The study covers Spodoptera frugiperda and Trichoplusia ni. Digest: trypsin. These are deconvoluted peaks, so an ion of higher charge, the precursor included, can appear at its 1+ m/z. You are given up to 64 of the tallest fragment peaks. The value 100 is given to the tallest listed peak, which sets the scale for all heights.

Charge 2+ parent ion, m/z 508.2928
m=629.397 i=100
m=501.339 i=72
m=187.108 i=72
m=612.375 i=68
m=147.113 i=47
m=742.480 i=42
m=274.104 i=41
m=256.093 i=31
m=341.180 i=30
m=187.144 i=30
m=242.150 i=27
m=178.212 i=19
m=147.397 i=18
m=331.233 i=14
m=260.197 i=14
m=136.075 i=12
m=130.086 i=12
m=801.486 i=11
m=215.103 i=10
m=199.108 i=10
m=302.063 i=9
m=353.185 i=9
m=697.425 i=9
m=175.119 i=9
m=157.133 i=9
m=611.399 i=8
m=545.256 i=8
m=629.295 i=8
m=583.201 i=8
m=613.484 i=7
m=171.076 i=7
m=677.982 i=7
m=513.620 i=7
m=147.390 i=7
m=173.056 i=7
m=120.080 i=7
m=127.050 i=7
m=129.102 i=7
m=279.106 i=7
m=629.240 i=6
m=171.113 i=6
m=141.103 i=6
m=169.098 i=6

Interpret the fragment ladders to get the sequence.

For the precursor at m/z 508.2928 in charge state 2+, the neutral mass is 1014.571 Da.

y-ion ladder, read starting at the C-terminus, from H2O plus a proton (19.018):
y1 147.113: +128.095 = K
y2 260.197: +113.084 = L/I
y3 331.233: +71.036 = A
y5 501.339: +170.106 = maybe A + V, or G + L/I; order not shown
y6 629.397: +128.058 = Q
y7 742.480: +113.083 = L/I
Remainder from the last y ion to MH+: 273.10 = maybe C(+57.02) + L/I, or S + W; order not shown

Reading the b ions from the N-terminus, with a proton (1.007) as the start:
b2 173.056: +172.049 = maybe D + G; order not shown
b3 274.104: +101.048 = T

What the steps support is [gap 172.049]TLQ[gap 170.106]ALK; they leave the rest open. Read L as L or I.

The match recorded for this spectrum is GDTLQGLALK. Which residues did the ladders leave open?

Gap 172.049 -> GD (172.048)
Gap 170.106 -> GL (170.106)
The whole peptide comes to 1014.571 Da, against 1014.571 measured.

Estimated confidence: high
Fragment matches: 147.113 [y1]; 260.197 [y2]; 331.233 [y3]; 501.339 [y5]; 629.397 [y6]; 742.480 [y7]; 173.056 [b2]; 274.104 [b3]; 129.102 [y1-H2O]; 130.086 [y1-NH3]; 612.375 [y6-NH3]; 256.093 [b3-H2O]; 171.113 [internal GL]; 242.150 [internal LQ]